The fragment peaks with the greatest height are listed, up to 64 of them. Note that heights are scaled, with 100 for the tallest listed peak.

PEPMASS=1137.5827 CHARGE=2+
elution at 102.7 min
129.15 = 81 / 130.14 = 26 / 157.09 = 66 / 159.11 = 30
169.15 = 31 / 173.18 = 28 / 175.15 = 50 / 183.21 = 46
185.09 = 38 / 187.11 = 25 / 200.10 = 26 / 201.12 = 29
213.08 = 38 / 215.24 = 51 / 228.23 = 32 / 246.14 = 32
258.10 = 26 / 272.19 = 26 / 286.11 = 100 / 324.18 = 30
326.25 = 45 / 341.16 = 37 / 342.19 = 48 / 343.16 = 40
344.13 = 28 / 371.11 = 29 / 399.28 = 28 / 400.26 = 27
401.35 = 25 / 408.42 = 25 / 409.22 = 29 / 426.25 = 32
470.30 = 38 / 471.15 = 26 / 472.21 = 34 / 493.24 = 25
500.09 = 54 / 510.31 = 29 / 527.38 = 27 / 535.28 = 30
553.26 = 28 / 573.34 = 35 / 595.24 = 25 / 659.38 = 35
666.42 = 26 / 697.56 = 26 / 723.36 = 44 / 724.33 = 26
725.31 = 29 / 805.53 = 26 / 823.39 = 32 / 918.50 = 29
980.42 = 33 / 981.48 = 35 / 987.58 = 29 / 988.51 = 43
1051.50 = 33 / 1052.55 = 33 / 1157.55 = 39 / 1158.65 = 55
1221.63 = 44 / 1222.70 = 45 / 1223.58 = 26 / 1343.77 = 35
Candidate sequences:
1. GVEITTGPLGQGLASAVGMAM[Oxidation]AAR (90%)
2. GVEITTGPLGQGLASAVGM[Oxidation]AMAAR (10%)
Modifications: oxidation on M21; Formula: C95H164N28O32S2; Intensity explained: 30%; Bond coverage: 10 of 23; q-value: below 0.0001; Precursor neutral mass: 2273.151 Da; Order taken from the database: G1-V2, T5-Q11, G12-L13, S15-V17, G18-M19, A20-A22
Ions assigned for the first candidate:
129.15 = 81 (a2) / 130.14 = 26 (?) / 157.09 = 66 (b2) / 159.11 = 30 (?)
169.15 = 31 (?) / 173.18 = 28 (?) / 175.15 = 50 (y1) / 183.21 = 46 (?)
185.09 = 38 (?) / 187.11 = 25 (?) / 200.10 = 26 (?) / 201.12 = 29 (?)
213.08 = 38 (?) / 215.24 = 51 (?) / 228.23 = 32 (y2-H2O) / 246.14 = 32 (y2)
258.10 = 26 (a3) / 272.19 = 26 (?) / 286.11 = 100 (b3) / 324.18 = 30 (?)
326.25 = 45 (?) / 341.16 = 37 (?) / 342.19 = 48 (?) / 343.16 = 40 (?)
344.13 = 28 (?) / 371.11 = 29 (?) / 399.28 = 28 (b4) / 400.26 = 27 (?)
401.35 = 25 (?) / 408.42 = 25 (?) / 409.22 = 29 (?) / 426.25 = 32 (?)
470.30 = 38 (?) / 471.15 = 26 (?) / 472.21 = 34 (?) / 493.24 = 25 (?)
500.09 = 54 (?) / 510.31 = 29 (?) / 527.38 = 27 (?) / 535.28 = 30 (y5)
553.26 = 28 (?) / 573.34 = 35 (a6) / 595.24 = 25 (?) / 659.38 = 35 (?)
666.42 = 26 (y6 or y14-H2O++) / 697.56 = 26 (?) / 723.36 = 44 (y7) / 724.33 = 26 (y7 M+1)
725.31 = 29 (?) / 805.53 = 26 (?) / 823.39 = 32 (?) / 918.50 = 29 (?)
980.42 = 33 (y10) / 981.48 = 35 (?) / 987.58 = 29 (?) / 988.51 = 43 (?)
1051.50 = 33 (y11) / 1052.55 = 33 (?) / 1157.55 = 39 (?) / 1158.65 = 55 (?)
1221.63 = 44 (y13) / 1222.70 = 45 (?) / 1223.58 = 26 (?) / 1343.77 = 35 (?)

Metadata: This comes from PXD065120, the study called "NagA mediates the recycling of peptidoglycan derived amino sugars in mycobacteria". The biological material was derived from Mycolicibacterium smegmatis. The sample: material: whole cells; medium: Middlebrook 7H9; time: mid-exponential phase (OD600 0.8); genotype: nagA deletion mutant. Cleavage enzyme: trypsin. The peptides were measured on Orbitrap Fusion. Fragment tolerance: 0.5 m/z.